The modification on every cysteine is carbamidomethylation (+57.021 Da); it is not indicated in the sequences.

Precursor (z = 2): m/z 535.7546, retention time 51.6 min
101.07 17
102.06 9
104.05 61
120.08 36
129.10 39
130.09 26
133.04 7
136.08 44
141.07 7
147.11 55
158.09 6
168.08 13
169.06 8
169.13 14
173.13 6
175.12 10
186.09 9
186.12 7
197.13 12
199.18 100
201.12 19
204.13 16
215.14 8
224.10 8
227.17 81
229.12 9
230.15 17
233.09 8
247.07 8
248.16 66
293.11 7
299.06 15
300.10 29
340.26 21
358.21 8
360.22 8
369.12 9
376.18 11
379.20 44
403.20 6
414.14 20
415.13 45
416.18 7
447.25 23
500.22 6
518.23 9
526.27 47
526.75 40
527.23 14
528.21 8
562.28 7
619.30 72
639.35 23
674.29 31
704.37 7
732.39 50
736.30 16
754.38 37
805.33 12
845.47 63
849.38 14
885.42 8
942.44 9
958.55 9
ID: QGMDLFMTK - almost certain, 99%
PTMs: none
Elemental formula: C46H75N11O14S2
Monoisotopic mass: 1069.4936 Da
Mass error: +0.9 ppm
Backbone bonds with an ion: 8 of 8
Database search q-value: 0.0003
Order not shown by the fragments: none
Annotated peaks:
  147.11 y1
  248.16 y2
  379.20 y3
  526.27 y4
  639.35 y5
  754.38 y6
  885.42 y7
  942.44 y8
  186.09 b2
  129.10 y1-H2O
  130.09 y1-NH3
  230.15 y2-H2O
  168.08 b2-H2O
  169.06 b2-NH3
  300.10 b3-NH3
  414.14 b4-H2O
  415.13 b4-NH3
  527.23 b5-H2O
  528.21 b5-NH3
  674.29 b6-H2O
  805.33 b7-H2O
  101.07 a1
  158.09 a2
  526.75 precursor-H2O²⁺
  201.12 DL-CO internal
  229.12 DL internal
  233.09 MT internal
  247.07 MD internal
  376.18 DLF internal
  104.05 imm. M
  120.08 imm. F

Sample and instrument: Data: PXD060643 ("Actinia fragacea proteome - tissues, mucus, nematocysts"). Source species: Actinia fragacea. Conditions of this sample: material: nematocysts; extract: SDT buffer protein extract, trypsin digest. Peptides were generated by digestion with trypsin. Measured on Q Exactive HF.